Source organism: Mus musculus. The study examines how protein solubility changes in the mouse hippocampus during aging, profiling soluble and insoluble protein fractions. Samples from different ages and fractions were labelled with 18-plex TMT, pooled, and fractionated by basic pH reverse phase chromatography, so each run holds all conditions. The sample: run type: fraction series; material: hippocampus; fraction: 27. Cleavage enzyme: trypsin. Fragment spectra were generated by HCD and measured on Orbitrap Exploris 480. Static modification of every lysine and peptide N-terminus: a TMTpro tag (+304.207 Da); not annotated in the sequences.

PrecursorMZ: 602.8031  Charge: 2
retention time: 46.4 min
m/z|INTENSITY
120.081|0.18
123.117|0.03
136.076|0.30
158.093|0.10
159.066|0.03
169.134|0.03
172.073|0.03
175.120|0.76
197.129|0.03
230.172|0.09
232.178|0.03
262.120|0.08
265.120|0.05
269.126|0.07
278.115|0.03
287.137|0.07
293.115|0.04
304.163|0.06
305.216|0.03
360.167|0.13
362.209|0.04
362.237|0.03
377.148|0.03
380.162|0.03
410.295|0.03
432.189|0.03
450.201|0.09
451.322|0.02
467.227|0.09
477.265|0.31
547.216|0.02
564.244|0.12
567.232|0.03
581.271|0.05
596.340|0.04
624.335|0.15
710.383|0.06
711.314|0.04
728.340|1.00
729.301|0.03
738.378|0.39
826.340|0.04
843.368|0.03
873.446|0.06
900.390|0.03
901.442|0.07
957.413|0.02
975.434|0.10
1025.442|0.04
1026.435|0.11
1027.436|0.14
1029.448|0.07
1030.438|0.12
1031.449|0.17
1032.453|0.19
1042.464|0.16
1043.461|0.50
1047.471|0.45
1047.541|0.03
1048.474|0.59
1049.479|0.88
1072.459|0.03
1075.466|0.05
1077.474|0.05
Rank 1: GDFNYER (confidence 99%)
Calculated mass: 1203.5845 Da; Precursor error: +5.9 ppm; Cleavages seen: 6 of 6; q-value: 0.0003; From protein: Mast/stem cell growth factor receptor Kit (Kit, P05532); Taxon: Mus musculus; Neutral mass: 1203.592 Da; Order taken from the database: none
Fragment matches: Imm-F (120.08) | Imm-Y (136.08) | y1-NH3+ (158.09) | y1+ (175.12) | int. FN (262.12) | int. YE-CO (265.12) | int. NY (278.12) | y2-NH3+ (287.14) | int. YE (293.12) | y2+ (304.16) | tag ion (305.22) | b1+ (362.24) | int. DFN (377.15) | y3-NH3+ (450.20) | y3+ (467.23) | b2+ (477.27) | y4-NH3+ (564.24) | y4+ (581.27) | a3+ (596.34) | b3+ (624.34) | a4+ (710.38) | y5-NH3+ (711.31) | y5+ (728.34) | b4+ (738.38) | y6-NH3+ (826.34) | y6+ (843.37) | a5+ (873.45) | b5+ (901.44)